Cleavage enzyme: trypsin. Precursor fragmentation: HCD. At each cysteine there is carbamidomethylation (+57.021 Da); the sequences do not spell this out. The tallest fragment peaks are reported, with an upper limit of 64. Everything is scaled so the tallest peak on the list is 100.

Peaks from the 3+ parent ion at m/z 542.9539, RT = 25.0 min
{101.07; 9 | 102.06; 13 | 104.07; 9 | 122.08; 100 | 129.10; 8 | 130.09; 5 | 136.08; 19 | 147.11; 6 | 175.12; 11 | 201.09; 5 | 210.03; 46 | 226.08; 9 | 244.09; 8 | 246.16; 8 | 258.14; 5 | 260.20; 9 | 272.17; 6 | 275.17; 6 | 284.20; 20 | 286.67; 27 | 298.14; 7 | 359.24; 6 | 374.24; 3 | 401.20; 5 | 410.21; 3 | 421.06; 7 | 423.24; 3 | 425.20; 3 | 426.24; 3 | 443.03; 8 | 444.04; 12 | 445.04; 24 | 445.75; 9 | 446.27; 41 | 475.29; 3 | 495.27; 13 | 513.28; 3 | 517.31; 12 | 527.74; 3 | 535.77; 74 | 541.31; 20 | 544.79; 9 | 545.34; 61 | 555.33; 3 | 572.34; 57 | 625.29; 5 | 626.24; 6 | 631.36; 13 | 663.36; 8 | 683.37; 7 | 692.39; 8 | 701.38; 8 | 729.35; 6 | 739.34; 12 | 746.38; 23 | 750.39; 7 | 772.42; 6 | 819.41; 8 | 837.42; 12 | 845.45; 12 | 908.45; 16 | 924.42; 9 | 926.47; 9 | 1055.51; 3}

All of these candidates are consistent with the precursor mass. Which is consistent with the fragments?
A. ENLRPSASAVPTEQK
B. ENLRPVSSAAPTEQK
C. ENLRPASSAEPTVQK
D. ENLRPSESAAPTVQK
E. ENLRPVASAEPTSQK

(C)

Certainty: 0.99
Annotation: 101.07 is imm Q, 102.06 is a1, 129.10 is y1-18, 130.09 is y1-17, 147.11 is y1, 226.08 is b2-18, 244.09 is b2, 258.14 is y2-17, 275.17 is y2, 286.67 is y5^2+, 298.14 is internal-AEP, 374.24 is y3, 426.24 is internal-PTVQ, 475.29 is y4, 495.27 is b4-18, 513.28 is b4, 572.34 is y5, 663.36 is b6-18, 683.37 is y6-18, 692.39 is y13^2+, 701.38 is y6, 750.39 is b7-18, 772.42 is y7, 837.42 is b8-18, 908.45 is b9-18, 926.47 is b9, 1055.51 is b10